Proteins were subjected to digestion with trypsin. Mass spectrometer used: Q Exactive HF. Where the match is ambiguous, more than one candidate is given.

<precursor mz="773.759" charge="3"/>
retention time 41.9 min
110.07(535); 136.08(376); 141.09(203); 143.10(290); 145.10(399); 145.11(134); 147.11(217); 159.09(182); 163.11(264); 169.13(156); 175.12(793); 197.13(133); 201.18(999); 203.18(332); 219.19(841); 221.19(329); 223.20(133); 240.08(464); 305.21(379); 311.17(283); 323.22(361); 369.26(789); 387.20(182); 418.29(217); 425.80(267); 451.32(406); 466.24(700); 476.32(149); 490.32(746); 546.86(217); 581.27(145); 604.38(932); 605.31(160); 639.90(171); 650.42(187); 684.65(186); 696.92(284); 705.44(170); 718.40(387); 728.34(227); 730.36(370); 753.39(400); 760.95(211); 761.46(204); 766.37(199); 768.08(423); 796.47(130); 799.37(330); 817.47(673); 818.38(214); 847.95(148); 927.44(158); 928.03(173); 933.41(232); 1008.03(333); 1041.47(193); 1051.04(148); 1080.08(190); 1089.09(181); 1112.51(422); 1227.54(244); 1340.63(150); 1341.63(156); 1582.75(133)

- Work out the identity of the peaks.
  y1+ +R	175.12
y3+ +QY	466.24
y4+ +D	581.27
y5+ +F	728.34
y6+ +A	799.37
y7+ +Q	927.44
y8+ +N	1041.47
y9+ +A	1112.51
y10+ +D	1227.54
y11+ +L	1340.63
y13+ +LE	1582.75
b1++ +(itraq8)-K(itraq8)	369.26
b2++ +L	425.80
b3++ +E	490.32
b4++ +L	546.86
b5++ +D	604.38
b6++ +A	639.90
b7++ +N	696.92
b8++ +Q	760.95
b9++ +A	796.47
prec-NH3+++	768.08
imm. Y	136.08
y11+ 13C	1341.63

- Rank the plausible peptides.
  (itraq8)-K(itraq8)LELDANQAFDQYR
Chance of being right: 99%

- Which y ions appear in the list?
  y1, y3, y4, y5, y6, y7, y8, y9, y10, y11 and y13.

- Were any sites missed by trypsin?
  After K1; 1 in total.